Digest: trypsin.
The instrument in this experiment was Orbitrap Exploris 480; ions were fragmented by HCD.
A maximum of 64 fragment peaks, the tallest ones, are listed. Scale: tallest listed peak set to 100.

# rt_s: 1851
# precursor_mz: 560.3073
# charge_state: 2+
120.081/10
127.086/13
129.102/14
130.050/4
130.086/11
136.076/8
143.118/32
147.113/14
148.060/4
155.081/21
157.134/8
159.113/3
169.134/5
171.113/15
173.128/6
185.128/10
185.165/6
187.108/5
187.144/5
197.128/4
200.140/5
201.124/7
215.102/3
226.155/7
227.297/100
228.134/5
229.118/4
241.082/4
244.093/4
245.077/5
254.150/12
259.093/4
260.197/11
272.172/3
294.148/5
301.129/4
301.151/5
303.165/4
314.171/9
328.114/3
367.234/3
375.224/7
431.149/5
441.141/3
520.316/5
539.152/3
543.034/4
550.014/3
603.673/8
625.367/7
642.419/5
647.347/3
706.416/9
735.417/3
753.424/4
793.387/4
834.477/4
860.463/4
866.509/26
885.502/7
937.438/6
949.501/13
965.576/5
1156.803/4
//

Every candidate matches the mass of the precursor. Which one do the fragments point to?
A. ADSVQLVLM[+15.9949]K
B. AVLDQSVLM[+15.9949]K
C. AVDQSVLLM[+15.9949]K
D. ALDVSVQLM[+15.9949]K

C = AVDQSVLLM[+15.9949]K.

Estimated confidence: almost certain, 99%
Annotated peaks: y1-H2O at 129.10 | y1-NH3 at 130.09 | a2 at 143.12 | y1 at 147.11 | b2 at 171.11 | y2 at 294.15 | y4 at 520.32 | y6-CH4SO at 642.42 | y6 at 706.42 | y7 at 834.48 | y8-CH4SO at 885.50 | y8 at 949.50